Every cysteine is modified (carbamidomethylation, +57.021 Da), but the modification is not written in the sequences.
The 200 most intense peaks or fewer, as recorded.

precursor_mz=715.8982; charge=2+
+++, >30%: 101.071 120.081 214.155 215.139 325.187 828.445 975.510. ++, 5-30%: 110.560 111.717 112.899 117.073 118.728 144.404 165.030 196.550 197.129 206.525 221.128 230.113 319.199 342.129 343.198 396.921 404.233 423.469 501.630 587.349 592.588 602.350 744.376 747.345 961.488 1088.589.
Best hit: LTQIFPEDINLK (strong)
PTMs: none
Elemental formula: C66H107N15O20
Calculated monoisotopic mass: 1429.7817 Da
Error: +0.1 ppm
Explained intensity: 52%
Bond coverage: 5 of 11
Ion assignments:
101.071: immonium Q
120.081: immonium F
197.129: b2-H2O
215.139: b2
230.113: int. TQ
325.187: b3-H2O
342.129: int. PED
343.198: b3
602.350: y5
828.445: y7
975.510: y8
1088.589: y9

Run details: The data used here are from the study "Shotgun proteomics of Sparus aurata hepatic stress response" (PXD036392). Sample source (organism): Sparus aurata. For digestion, trypsin was used. The instrument in this experiment was Q Exactive.